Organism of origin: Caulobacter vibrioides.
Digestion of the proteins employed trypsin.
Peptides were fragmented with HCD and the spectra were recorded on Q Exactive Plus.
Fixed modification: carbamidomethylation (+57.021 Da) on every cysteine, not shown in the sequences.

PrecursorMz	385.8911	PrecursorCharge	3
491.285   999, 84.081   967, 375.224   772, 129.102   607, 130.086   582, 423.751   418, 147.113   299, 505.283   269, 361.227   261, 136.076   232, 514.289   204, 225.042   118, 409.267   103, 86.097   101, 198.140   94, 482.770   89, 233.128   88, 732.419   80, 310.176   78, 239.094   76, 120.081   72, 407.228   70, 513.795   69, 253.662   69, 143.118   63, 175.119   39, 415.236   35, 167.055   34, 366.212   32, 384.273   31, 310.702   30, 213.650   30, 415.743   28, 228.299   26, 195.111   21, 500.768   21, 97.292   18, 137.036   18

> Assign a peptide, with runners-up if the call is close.
RIRPPEPYK, 99%

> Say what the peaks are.
y1 (147.113) | y2 (310.176) | y3 (407.228) | b3++ (213.650) | b5++ (310.702) | b6++ (375.224) | b7++ (423.751) | b8++ (505.283) | y1-H2O (129.102) | y1-NH3 (130.086) | b3-NH3 (409.267) | b4-NH3++ (253.662) | b6-NH3 (732.419) | b7-NH3++ (415.236) | int PP (195.111) | immonium K-NH3 (84.081) | immonium L/I (86.097) | immonium Y (136.076)